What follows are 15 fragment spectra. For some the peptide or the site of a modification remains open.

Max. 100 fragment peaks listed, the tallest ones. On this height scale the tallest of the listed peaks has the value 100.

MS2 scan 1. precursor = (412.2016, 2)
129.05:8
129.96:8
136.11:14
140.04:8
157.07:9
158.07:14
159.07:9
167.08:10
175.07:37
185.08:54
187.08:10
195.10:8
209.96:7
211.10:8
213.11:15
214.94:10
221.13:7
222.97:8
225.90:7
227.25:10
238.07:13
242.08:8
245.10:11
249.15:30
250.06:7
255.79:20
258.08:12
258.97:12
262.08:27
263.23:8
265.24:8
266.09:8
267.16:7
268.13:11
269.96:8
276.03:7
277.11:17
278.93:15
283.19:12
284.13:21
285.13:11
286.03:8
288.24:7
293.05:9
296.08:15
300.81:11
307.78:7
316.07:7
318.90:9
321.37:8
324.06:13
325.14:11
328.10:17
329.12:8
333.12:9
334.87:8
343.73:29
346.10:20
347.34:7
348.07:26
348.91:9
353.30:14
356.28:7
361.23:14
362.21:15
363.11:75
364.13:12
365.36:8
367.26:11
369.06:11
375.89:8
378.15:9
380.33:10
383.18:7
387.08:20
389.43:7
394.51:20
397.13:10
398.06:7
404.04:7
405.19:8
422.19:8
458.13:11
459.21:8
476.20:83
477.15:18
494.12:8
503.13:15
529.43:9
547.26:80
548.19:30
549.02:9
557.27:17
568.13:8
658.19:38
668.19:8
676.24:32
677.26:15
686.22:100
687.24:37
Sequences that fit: {"M[Oxidation]EALTSR": "99%"}
Assigned peaks: 476.20 (y4), 547.26 (y5), 363.11 (y3), 175.07 (y1), 676.24 (y6), 548.19 (y5 13C), 262.08 (y2), 348.07 (b3), 346.10 (y3-NH3), 477.15 (y4 13C), 277.11 (b2), 677.26 (y6 13C), 158.07 (y1-NH3), 364.13 (y3 13C), 245.10 (y2-NH3), 157.07 (y1-H2O)

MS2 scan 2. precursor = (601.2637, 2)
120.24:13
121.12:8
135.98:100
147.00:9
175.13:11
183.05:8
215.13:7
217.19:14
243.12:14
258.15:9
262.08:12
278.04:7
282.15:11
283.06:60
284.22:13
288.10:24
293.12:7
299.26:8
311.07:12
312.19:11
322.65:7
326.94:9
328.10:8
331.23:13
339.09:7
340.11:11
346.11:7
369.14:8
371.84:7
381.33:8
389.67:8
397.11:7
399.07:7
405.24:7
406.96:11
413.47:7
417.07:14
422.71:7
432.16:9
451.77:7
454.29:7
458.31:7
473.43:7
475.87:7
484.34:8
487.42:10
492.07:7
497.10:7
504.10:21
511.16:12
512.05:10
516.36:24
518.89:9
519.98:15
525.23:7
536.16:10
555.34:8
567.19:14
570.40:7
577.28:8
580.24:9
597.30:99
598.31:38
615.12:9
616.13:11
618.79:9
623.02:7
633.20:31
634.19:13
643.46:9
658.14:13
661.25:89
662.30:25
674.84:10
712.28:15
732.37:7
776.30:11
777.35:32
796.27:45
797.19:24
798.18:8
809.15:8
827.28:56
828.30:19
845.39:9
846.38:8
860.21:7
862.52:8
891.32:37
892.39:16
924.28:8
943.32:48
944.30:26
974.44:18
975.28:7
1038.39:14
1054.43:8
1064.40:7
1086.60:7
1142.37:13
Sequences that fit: {"YFDDPM[Oxidation]ELR": "99%"}
Assigned peaks: 661.25 (y5), 283.06 (a2), 891.32 (y7), 662.30 (y5 13C), 288.10 (y2), 892.39 (y7 13C), 417.07 (y3), 1038.39 (y8), 331.23 (y5++), 120.24 (immonium F), 311.07 (b2), 776.30 (y6), 175.13 (y1), 293.12 (b2-H2O), 399.07 (y3-H2O)

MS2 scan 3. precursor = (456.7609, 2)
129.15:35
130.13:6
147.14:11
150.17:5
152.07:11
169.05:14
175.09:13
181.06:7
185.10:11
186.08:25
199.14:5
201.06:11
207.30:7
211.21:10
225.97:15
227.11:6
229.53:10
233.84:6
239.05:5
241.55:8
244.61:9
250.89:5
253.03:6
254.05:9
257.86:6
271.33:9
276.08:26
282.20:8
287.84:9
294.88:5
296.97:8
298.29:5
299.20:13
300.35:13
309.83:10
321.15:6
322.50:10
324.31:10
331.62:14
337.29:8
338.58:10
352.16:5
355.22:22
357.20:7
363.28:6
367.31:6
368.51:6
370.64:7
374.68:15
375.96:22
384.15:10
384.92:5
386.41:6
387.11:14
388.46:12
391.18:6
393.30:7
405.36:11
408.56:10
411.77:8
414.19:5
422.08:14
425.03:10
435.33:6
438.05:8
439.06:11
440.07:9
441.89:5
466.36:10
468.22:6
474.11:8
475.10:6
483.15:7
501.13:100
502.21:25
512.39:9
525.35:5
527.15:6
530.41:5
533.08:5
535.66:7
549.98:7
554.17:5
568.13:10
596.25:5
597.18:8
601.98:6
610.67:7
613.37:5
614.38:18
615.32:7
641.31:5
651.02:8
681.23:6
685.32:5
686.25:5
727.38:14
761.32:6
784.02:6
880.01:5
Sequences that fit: none found

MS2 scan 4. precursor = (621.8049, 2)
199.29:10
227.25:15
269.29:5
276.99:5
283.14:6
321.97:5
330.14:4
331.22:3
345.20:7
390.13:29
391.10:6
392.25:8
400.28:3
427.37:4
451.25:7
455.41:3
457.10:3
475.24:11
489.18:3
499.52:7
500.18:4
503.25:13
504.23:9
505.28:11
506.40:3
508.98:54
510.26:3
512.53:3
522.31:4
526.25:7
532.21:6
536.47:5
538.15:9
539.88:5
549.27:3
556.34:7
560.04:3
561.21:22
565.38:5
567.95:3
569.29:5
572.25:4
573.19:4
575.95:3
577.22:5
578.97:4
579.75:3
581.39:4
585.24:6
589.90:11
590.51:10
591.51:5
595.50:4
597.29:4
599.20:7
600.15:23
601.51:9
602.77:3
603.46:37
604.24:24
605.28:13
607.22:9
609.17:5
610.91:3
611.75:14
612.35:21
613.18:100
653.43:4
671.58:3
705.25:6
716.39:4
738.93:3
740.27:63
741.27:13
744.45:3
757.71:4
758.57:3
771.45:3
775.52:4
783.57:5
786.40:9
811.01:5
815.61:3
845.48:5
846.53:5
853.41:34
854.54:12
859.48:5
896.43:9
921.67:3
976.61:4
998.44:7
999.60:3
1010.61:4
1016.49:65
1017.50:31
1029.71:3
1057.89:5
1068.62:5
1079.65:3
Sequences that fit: {"ILYLDSSEM[Oxidation]R": "99%"}
Assigned peaks: 613.18 (prec-H2O++), 1016.49 (y8), 740.27 (y6), 508.98 (y8++), 853.41 (y7), 1017.50 (y8 13C), 390.13 (b3), 227.25 (b2), 503.25 (b4), 741.27 (y6 13C), 854.54 (y7 13C), 475.24 (a4), 199.29 (a2), 538.15 (y4), 607.22 (y5-H2O), 451.25 (y3), 998.44 (y8-H2O), 391.10 (b3 13C), 705.25 (b6), 1068.62 (b9), 999.60 (y8-H2O 13C)

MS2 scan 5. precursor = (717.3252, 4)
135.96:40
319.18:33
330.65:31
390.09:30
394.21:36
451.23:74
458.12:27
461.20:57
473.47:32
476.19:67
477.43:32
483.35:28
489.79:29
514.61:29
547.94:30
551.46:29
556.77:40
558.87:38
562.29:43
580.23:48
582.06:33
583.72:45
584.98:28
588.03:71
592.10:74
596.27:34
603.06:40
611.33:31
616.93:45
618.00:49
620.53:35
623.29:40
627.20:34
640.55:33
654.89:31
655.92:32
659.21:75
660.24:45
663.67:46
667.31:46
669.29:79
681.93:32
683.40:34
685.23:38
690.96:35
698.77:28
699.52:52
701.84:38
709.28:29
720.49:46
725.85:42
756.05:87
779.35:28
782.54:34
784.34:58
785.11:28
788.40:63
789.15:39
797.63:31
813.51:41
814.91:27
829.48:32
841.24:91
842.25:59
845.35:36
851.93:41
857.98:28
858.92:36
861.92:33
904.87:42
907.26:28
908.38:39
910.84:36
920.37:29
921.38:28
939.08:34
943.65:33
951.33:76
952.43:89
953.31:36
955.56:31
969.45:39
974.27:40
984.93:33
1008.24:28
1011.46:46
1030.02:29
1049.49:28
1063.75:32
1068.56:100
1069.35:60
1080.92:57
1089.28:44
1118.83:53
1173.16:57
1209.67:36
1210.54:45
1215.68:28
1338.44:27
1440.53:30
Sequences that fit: {"M[Oxidation]GNAIESEHLSELTEEEYEAHYIR": "99%"}
Assigned peaks: 841.24 (y13++), 951.33 (y7), 659.21 (y5), 451.23 (y3), 588.03 (y4), 788.40 (y6), 135.96 (immonium Y), 1209.67 (y9), 319.18 (b3), 829.48 (b15++), 390.09 (b4), 907.26 (y23+++), 1338.44 (y10)

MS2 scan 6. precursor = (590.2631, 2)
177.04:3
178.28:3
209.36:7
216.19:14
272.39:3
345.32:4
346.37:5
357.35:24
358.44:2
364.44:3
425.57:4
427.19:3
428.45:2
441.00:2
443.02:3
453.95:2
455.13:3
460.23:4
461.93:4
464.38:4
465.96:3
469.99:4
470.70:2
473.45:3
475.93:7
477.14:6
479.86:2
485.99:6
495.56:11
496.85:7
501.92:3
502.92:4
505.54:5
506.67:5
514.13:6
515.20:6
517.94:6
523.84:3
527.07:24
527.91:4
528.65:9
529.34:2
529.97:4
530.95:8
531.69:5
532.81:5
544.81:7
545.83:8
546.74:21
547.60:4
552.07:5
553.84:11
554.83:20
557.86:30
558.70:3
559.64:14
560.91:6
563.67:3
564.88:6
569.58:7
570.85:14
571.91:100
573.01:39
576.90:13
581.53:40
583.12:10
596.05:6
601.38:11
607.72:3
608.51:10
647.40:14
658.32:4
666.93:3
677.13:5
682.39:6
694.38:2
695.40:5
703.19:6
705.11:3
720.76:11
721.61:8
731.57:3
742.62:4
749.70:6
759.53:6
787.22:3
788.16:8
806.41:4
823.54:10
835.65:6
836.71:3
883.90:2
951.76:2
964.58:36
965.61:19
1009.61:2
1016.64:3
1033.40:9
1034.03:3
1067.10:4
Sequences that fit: {"SQEDM[Oxidation]SEPLK": "99%"}
Assigned peaks: 581.53 (prec-H2O++), 964.58 (y8), 357.35 (y3), 546.74 (y9++), 965.61 (y8 13C), 216.19 (b2), 823.54 (b7), 1033.40 (b9), 460.23 (b4), 345.32 (b3), 806.41 (b7-NH3), 694.38 (b6), 358.44 (y3 13C)

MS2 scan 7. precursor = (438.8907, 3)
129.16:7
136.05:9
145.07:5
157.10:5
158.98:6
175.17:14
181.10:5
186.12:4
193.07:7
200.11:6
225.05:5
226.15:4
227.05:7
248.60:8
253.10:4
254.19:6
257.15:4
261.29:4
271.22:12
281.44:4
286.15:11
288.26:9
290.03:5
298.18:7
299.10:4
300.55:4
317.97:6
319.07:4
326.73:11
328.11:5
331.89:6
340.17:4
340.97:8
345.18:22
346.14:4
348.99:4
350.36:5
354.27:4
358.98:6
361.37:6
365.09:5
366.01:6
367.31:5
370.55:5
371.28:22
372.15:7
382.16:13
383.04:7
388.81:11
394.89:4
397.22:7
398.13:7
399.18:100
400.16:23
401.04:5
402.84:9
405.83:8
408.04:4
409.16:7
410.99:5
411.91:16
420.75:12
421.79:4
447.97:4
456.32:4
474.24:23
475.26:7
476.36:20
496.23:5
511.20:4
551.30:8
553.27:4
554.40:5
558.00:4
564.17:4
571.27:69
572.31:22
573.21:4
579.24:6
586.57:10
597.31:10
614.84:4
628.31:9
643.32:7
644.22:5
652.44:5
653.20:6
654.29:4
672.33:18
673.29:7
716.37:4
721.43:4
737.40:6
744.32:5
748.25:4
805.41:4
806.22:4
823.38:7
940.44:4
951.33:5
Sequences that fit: {"RNQPM[Oxidation]TPEAVR": "99%"}
Assigned peaks: 399.18 (b3), 571.27 (y5), 474.24 (y4), 400.16 (b3 13C), 345.18 (y3), 572.31 (y5 13C), 371.28 (a3), 672.33 (y6), 175.17 (y1), 382.16 (b3-NH3), 271.22 (b2), 286.15 (y5++), 136.05 (b2++), 475.26 (y4 13C), 673.29 (y6 13C), 643.32 (b5), 744.32 (b6), 496.23 (b4), 253.10 (b2-H2O)

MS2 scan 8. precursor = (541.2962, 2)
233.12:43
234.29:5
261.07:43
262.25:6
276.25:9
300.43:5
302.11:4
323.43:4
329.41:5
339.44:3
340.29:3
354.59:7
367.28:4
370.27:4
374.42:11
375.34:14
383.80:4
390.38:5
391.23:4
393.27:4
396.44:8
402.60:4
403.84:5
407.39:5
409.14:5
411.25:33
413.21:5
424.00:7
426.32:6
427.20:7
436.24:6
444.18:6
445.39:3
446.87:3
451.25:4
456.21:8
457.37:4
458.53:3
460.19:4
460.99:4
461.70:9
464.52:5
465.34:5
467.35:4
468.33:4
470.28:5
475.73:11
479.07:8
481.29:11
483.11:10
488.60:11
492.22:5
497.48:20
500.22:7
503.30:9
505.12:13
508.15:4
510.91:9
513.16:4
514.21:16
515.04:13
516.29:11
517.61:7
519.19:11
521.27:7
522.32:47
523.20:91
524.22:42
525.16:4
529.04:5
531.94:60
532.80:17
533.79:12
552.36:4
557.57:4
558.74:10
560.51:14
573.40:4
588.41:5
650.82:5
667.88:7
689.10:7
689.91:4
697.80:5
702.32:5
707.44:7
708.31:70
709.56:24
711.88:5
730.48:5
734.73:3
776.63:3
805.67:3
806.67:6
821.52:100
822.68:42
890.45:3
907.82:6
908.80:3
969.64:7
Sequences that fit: {"LFLWM[Oxidation]VTR": "99%"}
Assigned peaks: 821.52 (y6), 708.31 (y5), 531.94 (prec-H2O++), 522.32 (y4), 233.12 (a2), 261.07 (b2), 822.68 (y6 13C), 411.25 (y6++), 560.51 (b4), 375.34 (y3), 374.42 (b3), 276.25 (y2), 707.44 (b5)

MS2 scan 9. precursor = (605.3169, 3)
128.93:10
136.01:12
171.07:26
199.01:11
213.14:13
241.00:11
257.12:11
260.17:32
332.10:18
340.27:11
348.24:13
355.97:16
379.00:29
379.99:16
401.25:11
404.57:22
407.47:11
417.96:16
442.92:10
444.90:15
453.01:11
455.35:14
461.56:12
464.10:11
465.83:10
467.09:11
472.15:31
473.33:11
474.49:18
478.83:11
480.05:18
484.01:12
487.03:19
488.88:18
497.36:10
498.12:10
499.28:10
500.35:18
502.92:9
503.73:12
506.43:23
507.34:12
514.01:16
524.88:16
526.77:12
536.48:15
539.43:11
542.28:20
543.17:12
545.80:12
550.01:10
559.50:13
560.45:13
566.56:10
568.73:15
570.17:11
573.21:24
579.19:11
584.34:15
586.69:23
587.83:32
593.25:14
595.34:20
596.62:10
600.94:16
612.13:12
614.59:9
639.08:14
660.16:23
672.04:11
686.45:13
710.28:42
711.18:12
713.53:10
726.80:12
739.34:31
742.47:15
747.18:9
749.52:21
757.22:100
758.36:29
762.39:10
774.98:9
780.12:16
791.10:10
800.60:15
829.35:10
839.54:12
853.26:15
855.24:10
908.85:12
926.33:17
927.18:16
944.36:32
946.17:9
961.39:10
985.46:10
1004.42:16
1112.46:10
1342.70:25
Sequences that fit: {"KGAAGPLDM[Oxidation]SLPSTPDIK": "99%"}
Assigned peaks: 757.22 (y7), 710.28 (b8), 260.17 (y2), 944.36 (b10), 472.15 (y4), 739.34 (y7-H2O), 758.36 (y7 13C), 1342.70 (b14), 573.21 (y5), 660.16 (y6), 595.34 (b7), 711.18 (b8 13C), 672.04 (b14++), 473.33 (y4 13C), 257.12 (b3), 128.93 (y1-H2O or b3++)

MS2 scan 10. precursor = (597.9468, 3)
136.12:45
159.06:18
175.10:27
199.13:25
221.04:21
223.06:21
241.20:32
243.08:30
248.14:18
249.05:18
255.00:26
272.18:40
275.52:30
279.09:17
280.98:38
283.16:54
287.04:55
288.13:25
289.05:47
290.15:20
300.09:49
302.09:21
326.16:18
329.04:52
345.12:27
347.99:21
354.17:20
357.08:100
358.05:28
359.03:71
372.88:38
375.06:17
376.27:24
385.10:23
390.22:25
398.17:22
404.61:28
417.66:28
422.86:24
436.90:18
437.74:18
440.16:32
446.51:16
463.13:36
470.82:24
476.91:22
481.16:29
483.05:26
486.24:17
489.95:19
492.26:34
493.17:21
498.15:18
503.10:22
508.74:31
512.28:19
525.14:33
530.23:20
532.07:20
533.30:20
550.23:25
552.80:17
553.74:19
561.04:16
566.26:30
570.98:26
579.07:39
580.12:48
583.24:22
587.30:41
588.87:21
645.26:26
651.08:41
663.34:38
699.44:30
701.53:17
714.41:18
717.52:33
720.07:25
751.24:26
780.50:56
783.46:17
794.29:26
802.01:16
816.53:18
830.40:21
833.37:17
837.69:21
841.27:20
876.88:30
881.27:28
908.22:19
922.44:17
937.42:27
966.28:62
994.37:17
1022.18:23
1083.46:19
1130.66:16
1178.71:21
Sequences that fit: {"WLYSLYDAETLM[Oxidation]DR": "99%"}
Assigned peaks: 966.28 (y8), 780.50 (y6), 300.09 (b2), 136.12 (immonium Y), 651.08 (y5), 272.18 (a2), 663.34 (b5), 463.13 (b3), 175.10 (y1), 645.26 (b5-H2O), 550.23 (y4 or b4), 436.90 (y3), 159.06 (immonium W)

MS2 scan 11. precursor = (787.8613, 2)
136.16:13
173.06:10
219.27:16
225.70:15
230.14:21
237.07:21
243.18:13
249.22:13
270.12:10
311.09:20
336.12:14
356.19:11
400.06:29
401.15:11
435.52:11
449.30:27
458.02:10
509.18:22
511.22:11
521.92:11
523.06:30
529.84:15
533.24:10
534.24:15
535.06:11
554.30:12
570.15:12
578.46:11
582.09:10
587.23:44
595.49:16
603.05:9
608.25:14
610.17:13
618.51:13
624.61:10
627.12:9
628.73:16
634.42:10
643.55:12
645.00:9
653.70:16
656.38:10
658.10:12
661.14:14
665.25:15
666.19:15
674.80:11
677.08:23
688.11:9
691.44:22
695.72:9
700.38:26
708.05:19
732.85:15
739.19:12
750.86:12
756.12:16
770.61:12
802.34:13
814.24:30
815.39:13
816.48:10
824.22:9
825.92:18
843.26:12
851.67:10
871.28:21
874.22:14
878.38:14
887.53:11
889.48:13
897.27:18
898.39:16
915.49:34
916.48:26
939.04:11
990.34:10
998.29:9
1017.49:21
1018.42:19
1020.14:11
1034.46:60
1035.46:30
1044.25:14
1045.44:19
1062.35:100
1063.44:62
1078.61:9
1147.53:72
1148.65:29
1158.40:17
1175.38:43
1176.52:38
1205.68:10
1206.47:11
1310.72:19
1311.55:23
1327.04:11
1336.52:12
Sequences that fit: {"RDEADINTFIYM[Oxidation]A": "99%"}
Assigned peaks: 1062.35 (b9), 1063.44 (b9 13C), 587.23 (b5), 1175.38 (b10), 1176.52 (b10 13C), 915.49 (b8), 814.24 (b7), 400.06 (y3), 700.38 (b6), 237.07 (y2), 1045.44 (b9-NH3), 897.27 (b8-H2O), 1158.40 (b10-NH3), 136.16 (immonium Y), 815.39 (b7 13C), 570.15 (b5-NH3)

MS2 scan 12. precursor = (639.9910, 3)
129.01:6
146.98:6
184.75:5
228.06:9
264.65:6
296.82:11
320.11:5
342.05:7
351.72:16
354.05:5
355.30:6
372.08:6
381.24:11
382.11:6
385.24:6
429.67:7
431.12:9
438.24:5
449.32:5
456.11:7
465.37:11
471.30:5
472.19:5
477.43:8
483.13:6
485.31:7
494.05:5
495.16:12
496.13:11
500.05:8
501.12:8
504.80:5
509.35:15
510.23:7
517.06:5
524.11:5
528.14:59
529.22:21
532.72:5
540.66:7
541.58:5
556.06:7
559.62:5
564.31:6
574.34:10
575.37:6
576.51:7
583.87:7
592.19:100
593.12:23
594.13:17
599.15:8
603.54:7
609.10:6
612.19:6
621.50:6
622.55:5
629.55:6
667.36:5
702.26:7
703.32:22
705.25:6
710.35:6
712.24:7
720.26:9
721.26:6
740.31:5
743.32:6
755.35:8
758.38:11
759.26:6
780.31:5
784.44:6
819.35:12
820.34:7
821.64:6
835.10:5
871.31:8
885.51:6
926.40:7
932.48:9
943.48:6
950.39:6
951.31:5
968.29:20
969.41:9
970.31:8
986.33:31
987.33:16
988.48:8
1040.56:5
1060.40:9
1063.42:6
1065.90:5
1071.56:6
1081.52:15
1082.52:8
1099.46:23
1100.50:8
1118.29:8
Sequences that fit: {"EVKLEESGGGLVQPGGSM[Oxidation]K": "99%"}
Assigned peaks: 592.19 (y6), 986.33 (b10), 593.12 (y6 13C), 1099.46 (b11), 703.32 (b14-H2O++ or y7-NH3), 987.33 (b10 13C), 1081.52 (b11-H2O), 819.35 (y8), 495.16 (y5), 296.82 (y6++), 465.37 (b9++), 381.24 (y3), 932.48 (y9), 720.26 (y7), 599.15 (b5), 1100.50 (b11 13C), 820.34 (y8 13C), 702.26 (y7-H2O), 129.01 (y1-H2O), 146.98 (y1), 710.35 (b6-H2O), 438.24 (y4)

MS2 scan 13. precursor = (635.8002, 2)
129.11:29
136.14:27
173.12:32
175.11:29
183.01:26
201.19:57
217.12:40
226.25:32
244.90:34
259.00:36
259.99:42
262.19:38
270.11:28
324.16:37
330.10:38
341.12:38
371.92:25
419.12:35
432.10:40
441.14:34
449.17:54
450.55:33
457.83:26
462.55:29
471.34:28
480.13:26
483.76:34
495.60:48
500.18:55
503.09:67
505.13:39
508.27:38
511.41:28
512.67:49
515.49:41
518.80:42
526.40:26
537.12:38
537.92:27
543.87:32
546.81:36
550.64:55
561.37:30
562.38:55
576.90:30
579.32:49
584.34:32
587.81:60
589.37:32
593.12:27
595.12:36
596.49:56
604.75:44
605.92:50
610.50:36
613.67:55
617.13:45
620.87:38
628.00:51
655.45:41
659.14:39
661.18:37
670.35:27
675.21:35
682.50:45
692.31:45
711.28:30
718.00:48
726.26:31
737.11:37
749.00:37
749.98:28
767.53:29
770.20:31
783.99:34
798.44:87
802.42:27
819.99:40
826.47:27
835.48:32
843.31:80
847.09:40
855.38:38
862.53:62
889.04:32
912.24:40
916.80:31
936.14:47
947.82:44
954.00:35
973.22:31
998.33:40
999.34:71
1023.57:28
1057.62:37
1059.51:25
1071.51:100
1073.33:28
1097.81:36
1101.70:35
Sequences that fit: not identified

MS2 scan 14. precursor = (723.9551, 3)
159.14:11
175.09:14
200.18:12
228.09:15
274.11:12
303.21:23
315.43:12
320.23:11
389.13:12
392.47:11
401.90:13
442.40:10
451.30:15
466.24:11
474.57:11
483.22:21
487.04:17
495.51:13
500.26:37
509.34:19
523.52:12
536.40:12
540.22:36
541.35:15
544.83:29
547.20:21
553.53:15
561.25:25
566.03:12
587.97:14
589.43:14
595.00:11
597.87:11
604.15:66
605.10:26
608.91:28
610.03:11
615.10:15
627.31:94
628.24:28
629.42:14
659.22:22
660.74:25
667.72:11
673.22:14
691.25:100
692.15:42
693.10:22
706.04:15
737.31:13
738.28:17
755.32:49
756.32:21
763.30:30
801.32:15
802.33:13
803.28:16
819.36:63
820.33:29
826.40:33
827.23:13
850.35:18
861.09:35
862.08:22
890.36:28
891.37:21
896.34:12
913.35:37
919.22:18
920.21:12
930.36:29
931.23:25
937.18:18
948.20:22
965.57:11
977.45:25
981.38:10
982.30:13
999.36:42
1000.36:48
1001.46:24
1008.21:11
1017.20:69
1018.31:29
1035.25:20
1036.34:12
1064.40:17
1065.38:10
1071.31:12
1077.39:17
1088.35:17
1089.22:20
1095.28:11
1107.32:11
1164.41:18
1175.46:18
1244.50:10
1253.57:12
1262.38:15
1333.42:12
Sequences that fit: {"RYS[Phospho]GDSDSSASSAQSGPM[Oxidation]GAR": "95%"}
Assigned peaks: 627.31 (b13-H3PO4++), 1017.20 (b9-H2O), 604.15 (y6), 819.36 (y8), 861.09 (b17++ or b7), 763.30 (b16-H3PO4++ or b7-H3PO4), 820.33 (y8 13C), 890.36 (y9), 605.10 (y6 13C), 561.25 (b5-H3PO4), 977.45 (y10), 303.21 (y3), 659.22 (b5), 948.20 (b8), 547.20 (y5), 1035.25 (b9), 850.35 (b8-H3PO4), 1088.35 (b10-H2O), 487.04 (b3), 1064.40 (y11), 228.09 (y2-H2O), 801.32 (y8-H2O), 1262.38 (b12-H2O), 673.22 (y7-H2O), 175.09 (y1), 1333.42 (b13-H2O), 1036.34 (b9 13C), 389.13 (b3-H3PO4), 474.57 (b8++), 1065.38 (y11 13C)

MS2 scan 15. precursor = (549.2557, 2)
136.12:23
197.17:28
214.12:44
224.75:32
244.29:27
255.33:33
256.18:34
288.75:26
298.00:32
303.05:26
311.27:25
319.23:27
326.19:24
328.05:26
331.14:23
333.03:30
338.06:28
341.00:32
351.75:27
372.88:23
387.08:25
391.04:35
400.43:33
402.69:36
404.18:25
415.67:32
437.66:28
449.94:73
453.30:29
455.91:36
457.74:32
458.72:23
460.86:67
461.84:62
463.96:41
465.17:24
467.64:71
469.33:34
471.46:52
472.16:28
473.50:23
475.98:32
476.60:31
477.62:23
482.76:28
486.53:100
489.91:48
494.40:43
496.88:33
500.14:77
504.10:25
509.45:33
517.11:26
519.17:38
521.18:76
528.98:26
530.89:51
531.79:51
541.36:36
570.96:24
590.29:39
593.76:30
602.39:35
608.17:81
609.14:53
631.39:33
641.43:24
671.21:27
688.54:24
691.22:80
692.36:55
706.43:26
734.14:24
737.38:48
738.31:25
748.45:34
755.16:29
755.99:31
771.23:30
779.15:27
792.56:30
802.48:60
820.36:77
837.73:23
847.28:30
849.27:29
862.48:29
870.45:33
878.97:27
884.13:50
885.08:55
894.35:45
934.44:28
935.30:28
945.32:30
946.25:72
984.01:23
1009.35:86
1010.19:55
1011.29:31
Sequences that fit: {"VNEM[Oxidation]SAFQR": "99%"}
Assigned peaks: 608.17 (y5), 521.18 (y4), 449.94 (y3), 884.13 (y7), 489.91 (b4), 214.12 (b2), 755.16 (y6), 303.05 (y2), 504.10 (y4-NH3)

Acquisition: The study's record names Rattus norvegicus and Mus musculus. The study asks how insulin regulates microtubules and the plus-end tracking protein network, centred on CLASP2 and G2L1, in 3T3-L1 adipocytes. Targeted phosphoproteomics of immunoprecipitated proteins in insulin-treated versus untreated cells, and G2L1 interactome studies, were done by gel-based LC-MS. MS2 resolution: low (0.5 m/z tolerance).